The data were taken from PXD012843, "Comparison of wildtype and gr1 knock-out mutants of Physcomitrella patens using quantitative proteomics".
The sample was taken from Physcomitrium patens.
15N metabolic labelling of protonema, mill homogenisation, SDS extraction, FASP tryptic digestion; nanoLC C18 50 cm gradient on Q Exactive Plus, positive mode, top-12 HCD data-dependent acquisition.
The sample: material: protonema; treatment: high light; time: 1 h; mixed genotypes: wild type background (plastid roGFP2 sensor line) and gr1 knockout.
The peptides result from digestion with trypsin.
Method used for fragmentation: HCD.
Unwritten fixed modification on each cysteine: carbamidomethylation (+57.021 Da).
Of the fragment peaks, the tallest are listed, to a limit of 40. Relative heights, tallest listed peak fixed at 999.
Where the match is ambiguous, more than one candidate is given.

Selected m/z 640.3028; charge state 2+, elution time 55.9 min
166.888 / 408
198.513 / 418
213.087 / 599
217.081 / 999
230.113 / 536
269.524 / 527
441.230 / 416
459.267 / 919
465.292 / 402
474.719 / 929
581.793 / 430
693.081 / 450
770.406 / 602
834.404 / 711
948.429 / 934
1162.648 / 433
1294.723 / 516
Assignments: b2 at 217.08 | y4 at 459.27 | y7 at 834.40
Call: SETQDM(+15.99)IGQVR
Reliability: good
Modified residues: oxidation on M6; Calculated mass: 1278.5874 Da; Error: +2.8 ppm; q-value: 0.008; Taxon: Physcomitrium patens; Measured neutral mass: 1278.591 Da